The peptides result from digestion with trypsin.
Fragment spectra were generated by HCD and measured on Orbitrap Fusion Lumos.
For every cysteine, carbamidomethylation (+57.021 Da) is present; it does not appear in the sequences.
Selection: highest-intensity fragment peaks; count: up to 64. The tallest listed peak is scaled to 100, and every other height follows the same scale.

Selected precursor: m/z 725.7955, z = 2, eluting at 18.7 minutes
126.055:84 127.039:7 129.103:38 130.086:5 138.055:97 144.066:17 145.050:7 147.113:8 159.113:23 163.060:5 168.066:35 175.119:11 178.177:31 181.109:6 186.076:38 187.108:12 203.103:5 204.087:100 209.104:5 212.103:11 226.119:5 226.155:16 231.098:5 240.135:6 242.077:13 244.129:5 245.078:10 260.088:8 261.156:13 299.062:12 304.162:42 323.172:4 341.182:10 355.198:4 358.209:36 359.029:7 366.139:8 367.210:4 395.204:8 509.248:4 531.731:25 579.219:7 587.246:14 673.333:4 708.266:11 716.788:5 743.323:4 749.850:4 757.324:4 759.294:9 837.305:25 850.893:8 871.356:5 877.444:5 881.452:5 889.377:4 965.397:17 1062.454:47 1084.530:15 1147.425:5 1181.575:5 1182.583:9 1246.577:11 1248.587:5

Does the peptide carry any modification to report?
None to report.

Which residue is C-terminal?
Arginine, R.

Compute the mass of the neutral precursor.
With 1.00728 as the proton mass, (m/z − 1.00728) × 2 = 1449.576 Da.

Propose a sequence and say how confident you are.
GSDEPKEECDER
P(correct): 99%

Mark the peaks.
175.12 y1, 304.16 y2, 579.22 y4, 708.27 y5, 837.31 y6, 965.40 y7, 1062.45 y8, 531.73 y8++, 260.09 b3, 743.32 b7, 1147.43 b10, 587.25 y9-H2O++, 242.08 b3-H2O, 716.79 precursor-H2O++, 355.20 internal-EPK, 759.29 internal-PKEECD

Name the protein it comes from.
Low-density lipoprotein receptor-related protein 1 (LRP1, P98157, Gallus gallus), residues 3520 to 3531 (not unique: other genes encoding it, 3).